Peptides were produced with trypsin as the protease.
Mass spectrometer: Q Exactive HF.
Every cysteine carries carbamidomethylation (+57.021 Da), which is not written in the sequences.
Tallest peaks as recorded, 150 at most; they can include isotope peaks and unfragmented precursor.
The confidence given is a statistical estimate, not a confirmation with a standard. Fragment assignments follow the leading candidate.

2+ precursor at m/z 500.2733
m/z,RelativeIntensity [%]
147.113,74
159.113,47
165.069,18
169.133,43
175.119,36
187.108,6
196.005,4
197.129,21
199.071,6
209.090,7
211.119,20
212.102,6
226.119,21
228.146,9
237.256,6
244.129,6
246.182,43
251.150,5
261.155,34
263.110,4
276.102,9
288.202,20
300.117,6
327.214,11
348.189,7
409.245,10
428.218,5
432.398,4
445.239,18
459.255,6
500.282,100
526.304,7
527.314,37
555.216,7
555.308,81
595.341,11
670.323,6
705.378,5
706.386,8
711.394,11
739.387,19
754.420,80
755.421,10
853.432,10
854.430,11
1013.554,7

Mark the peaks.
147.113 y1 +K, 261.155 y2 +N, 348.189 y3 +S, 445.239 y4 +P, 228.146 b2 +AR, 327.214 b3 +V, 555.308 b5 +PM, 739.387 b7 +PS, 853.432 b8 +N, 244.129 y2-NH3, 428.218 y4-NH3, 211.119 b2-NH3, 527.314 a5, 711.394 a7, 854.430 b8 13C

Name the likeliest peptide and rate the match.
ARVPMPSNK
Match confidence: confident, 99%

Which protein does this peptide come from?
Protein IWS1 homolog (IWS1, Q96ST2), residues 752 to 760.

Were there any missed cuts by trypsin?
The chain stayed uncut after R2, which makes 1.